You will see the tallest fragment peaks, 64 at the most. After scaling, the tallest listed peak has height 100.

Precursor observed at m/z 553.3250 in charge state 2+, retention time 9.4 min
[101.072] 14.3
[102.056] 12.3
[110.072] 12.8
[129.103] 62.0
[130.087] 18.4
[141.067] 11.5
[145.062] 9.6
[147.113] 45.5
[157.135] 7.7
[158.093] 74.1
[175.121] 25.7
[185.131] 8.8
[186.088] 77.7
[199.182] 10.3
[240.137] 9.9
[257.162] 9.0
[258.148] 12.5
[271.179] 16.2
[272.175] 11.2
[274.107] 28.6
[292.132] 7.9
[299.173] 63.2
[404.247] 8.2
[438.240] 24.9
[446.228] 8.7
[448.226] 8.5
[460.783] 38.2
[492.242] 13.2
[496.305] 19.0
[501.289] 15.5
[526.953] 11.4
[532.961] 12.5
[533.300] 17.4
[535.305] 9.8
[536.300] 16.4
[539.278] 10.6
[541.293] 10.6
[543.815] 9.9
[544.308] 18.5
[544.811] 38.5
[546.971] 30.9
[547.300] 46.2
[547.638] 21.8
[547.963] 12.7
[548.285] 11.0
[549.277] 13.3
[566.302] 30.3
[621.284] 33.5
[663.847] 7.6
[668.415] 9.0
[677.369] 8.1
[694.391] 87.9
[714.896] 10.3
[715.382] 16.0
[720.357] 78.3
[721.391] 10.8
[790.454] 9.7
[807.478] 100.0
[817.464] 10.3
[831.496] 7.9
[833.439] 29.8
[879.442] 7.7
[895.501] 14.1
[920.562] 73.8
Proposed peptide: NALIKQYQK
Est. probability: 99%
Mods: none
Elemental formula: C50H84N14O14
Theoretical neutral mass: 1104.6291 Da
Precursor error: +5.7 ppm
Explained intensity: 58%
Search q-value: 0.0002
Protein: ATP-dependent Clp protease ATP-binding subunit ClpX (clpX, A0A8S0WKL2)
Protein's organism: Acididesulfobacillus acetoxydans
Measured neutral mass: 1104.635 Da
Order not shown by the fragments: Y7-Q8
What each peak is:
y1 147.113
y3 438.240
y4 566.302
y5 694.391
y6 807.478
y6²⁺ 404.247
y7 920.562
y7²⁺ 460.783
y8²⁺ 496.305
b2 186.088
b3 299.173
b6 668.415
y1-H2O 129.103
y1-NH3 130.087
y2-H2O 257.162
y2-NH3 258.148
y4-H2O 548.285
y4-NH3 549.277
y5-NH3 677.369
y6-NH3 790.454
a2 158.093
a3 271.179
p-NH3²⁺ 544.811
internal AL-CO 157.135
internal AL 185.131
internal QY 292.132
Imm-Q 101.072
Likely interfering peptide: SGEIVEETSR, 2+, precursor 553.77. Ions: b2 145.062, y1 175.121, b3 274.107, y4 492.242, y5 621.284, y6 720.357, y7 833.439

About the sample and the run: Sample origin: Acididesulfobacillus acetoxydans. Recorded for this sample: strain: DSM 29876; material: cells; medium: anoxic basal medium with glycerol and yeast extract; time: mid-exponential phase; treatment: sulfate as electron acceptor (20 mM sulfate). Proteolysis was carried out with trypsin. The fragmentation method was HCD, and the measurements were made on Orbitrap Exploris 480.